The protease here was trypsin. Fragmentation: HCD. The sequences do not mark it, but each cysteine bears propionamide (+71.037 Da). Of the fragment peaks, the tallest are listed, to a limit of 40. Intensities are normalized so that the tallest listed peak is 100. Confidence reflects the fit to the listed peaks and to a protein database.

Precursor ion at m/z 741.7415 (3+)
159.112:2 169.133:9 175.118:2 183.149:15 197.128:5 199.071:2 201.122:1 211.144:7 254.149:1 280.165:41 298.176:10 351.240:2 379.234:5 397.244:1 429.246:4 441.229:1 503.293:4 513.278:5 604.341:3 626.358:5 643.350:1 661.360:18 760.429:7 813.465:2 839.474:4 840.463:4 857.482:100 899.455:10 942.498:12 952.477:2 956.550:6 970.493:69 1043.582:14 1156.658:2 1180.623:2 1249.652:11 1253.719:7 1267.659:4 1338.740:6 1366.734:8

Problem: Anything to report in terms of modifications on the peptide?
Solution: Negative.

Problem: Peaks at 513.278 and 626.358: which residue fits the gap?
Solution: A difference of 113.080 is observed; it matches leucine or isoleucine (L/I), residue mass 113.084.

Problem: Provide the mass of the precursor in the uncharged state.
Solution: 2222.203 Da, where the mass equals 3 times (m/z − 1.00728).

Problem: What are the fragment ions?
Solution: 175.118 [y1 +R] | 503.293 [y5] | 604.341 [y6 +T] | 661.360 [y7 +G] | 760.429 [y8 +V] | 857.482 [y9 +P] | 429.246 [y9 2+] | 956.550 [y10 +V] | 1043.582 [y11 +S] | 1156.658 [y12 +I] | 1253.719 [y13 +P] | 513.278 [b5] | 626.358 [b6 +I] | 899.455 [b9 +DTG] | 970.493 [b10 +A] | 1180.623 [b12 +PI] | 1267.659 [b13 +S] | 1366.734 [b14 +V] | 643.350 [y7-H2O] | 839.474 [y9-H2O] | 840.463 [y9-NH3] | 441.229 [b9-H2O 2+] | 952.477 [b10-H2O] | 1249.652 [b13-H2O] | 942.498 [a10] | 1338.740 [a14] | 169.133 [internal VP-CO] | 183.149 [internal PI-CO] | 197.128 [internal VP] | 201.122 [internal IS] | 211.144 [internal PI] | 254.149 [internal PVG] | 280.165 [internal PIS-H2O] | 298.176 [internal PIS] | 397.244 [internal PISV]

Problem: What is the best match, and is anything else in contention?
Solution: RGAEVIDTGAPISVPVGTGTLGR
Est. probability: 99%
Not ruled out: none found

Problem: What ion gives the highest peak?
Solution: m/z 857.482 corresponds to y9, i.e. the last 9 residues (PVGTGTLGR), charge 1+.